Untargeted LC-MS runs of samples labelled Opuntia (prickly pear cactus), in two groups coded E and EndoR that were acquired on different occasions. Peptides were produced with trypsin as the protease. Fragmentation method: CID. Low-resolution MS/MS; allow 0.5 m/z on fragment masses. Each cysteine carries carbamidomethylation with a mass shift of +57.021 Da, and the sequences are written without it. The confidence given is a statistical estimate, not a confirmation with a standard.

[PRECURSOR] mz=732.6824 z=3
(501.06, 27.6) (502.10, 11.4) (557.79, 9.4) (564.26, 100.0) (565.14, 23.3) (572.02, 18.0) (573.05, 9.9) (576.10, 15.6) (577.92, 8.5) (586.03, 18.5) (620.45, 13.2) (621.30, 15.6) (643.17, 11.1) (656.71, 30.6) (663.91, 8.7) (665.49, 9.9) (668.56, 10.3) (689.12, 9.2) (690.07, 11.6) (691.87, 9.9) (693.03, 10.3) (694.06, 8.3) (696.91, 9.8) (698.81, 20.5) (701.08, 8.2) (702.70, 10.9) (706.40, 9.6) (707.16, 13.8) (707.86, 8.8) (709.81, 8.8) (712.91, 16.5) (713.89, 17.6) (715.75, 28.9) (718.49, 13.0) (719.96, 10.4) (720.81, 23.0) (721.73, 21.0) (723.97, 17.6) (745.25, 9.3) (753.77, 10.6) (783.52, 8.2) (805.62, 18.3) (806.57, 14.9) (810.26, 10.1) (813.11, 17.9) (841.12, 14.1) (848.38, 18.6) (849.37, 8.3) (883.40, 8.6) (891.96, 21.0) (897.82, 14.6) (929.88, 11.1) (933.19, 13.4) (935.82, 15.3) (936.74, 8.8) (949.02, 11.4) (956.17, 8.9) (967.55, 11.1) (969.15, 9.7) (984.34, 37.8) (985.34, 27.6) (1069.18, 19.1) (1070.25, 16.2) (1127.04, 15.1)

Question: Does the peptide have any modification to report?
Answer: No reportable modification.

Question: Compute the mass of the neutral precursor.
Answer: 2195.025 Da. Working: subtract the proton mass 1.00728 from the m/z, then multiply by 3.

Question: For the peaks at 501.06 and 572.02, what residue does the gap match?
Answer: They sit 70.96 apart, and that matches alanine (A) (residue mass 71.04).

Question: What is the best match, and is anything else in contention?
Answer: DLPPYPSWLPEEEAAYYR
Confidence in the match: 99%

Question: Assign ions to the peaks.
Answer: 501.06: y3; 502.10: y3+i; 564.26: y9(2+); 572.02: y4; 586.03: b5; 643.17: y5; 713.89: y11(2+); 805.62: y13(2+); 848.38: b15(2+); 929.88: b16(2+); 935.82: y15(2+); 956.17: b8; 984.34: y16(2+)

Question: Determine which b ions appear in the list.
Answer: b5, b8, b15 and b16.

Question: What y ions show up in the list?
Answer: y3, y4, y5, y9, y11, y13, y15 and y16.

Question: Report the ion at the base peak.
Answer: For m/z 564.26, the assignment is y9(2+): the last 9 residues (PEEEAAYYR), charge 2+.

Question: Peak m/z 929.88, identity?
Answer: You are looking at b16(2+) at m/z 929.88, which corresponds to the first 16 residues (DLPPYPSWLPEEEAAY), charge 2+.